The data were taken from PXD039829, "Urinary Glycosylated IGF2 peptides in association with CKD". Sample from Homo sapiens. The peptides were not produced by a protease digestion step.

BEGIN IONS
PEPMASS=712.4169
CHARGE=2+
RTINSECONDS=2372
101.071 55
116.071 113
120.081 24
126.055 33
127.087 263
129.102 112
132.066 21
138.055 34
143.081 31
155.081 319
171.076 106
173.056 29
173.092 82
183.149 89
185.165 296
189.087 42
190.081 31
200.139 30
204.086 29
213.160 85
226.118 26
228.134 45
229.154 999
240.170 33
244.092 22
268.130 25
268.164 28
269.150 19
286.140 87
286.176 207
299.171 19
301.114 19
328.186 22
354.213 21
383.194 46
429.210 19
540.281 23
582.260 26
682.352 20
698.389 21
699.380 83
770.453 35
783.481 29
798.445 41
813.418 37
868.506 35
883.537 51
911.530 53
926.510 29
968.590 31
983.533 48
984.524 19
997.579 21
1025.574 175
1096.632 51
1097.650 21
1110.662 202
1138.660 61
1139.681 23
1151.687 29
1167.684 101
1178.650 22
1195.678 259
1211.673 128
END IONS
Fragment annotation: y2 = 229.15, y3 = 286.18, y9 = 968.59, y11 = 1211.67, b2 = 213.16, b3 = 328.19, b6 = 699.38, b7 = 798.45, b8 = 911.53, b9 = 1025.57, b10 = 1138.66, b11 = 1195.68, y3-18 = 268.16, b6-17 = 682.35, b11-17 = 1178.65, a2 = 185.17, a7 = 770.45, a8 = 883.54, a9 = 997.58, a10 = 1110.66, a11 = 1167.68, int. GP-28 = 127.09, int. GP = 155.08, int. LN-28 = 200.14, int. LN = 228.13, int. DQ = 244.09, immonium Q = 101.07
Best hit: VIDQSRVLNLGPI
Match probability: 0.99
Mods: none
Chemical formula: C63H110N18O19
Matched intensity: 71%
Bond coverage: 9 of 12
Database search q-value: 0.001
Organism: Homo sapiens
Precursor neutral mass: 1422.819 Da
Residues whose order the peaks leave open: V1-I2, S5-R6, P12-I13